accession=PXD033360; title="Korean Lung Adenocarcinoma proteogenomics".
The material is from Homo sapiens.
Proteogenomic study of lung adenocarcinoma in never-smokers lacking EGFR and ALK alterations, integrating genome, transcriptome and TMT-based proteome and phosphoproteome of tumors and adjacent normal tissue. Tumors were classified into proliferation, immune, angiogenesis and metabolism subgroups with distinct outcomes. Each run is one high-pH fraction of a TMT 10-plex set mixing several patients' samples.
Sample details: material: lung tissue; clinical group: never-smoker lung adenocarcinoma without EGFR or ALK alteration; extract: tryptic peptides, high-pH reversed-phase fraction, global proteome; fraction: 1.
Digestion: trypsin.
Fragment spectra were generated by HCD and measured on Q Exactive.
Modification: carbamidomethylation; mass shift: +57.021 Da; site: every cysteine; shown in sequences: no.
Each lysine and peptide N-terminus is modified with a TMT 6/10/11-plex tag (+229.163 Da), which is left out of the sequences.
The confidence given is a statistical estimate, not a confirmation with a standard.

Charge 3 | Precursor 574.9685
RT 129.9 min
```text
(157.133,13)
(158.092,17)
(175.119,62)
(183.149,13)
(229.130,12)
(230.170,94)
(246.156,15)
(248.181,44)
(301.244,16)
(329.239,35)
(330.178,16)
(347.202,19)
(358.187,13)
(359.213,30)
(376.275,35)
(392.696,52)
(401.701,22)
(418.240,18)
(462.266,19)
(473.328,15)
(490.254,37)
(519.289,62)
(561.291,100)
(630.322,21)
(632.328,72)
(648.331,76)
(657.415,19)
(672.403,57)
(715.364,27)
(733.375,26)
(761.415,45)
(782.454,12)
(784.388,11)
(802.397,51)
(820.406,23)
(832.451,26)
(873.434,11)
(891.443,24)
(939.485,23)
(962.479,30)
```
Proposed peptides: {"EMAATSAAIETATAR": 0.99}
Calculated monoisotopic mass: 1721.8821 Da | Precursor mass error: +0.9 ppm | Share of listed intensity explained: 70% | Cleavages seen: 14 of 14 | From protein: Huntingtin-interacting protein 1 (HIP1, O00291) | Position in protein: 786-800 | Precursor neutral mass: 1721.884 Da | Order taken from the database: none
Explained peaks: y1 at 175.119; y2 at 246.156; y3 at 347.202; y4 at 418.240; y5 at 519.289; y6 at 648.331; y7 at 761.415; y8 at 832.451; b1 at 359.213; b2 at 490.254; b3 at 561.291; b4 at 632.328; b5 at 733.375; b6 at 820.406; b7 at 891.443; b8 at 962.479; y1-NH3 at 158.092; y2-NH3 at 229.130; y3-NH3 at 330.178; y6-H2O at 630.322; b5-H2O at 715.364; b6-H2O at 802.397; b7-H2O at 873.434; cleaved tag at 230.170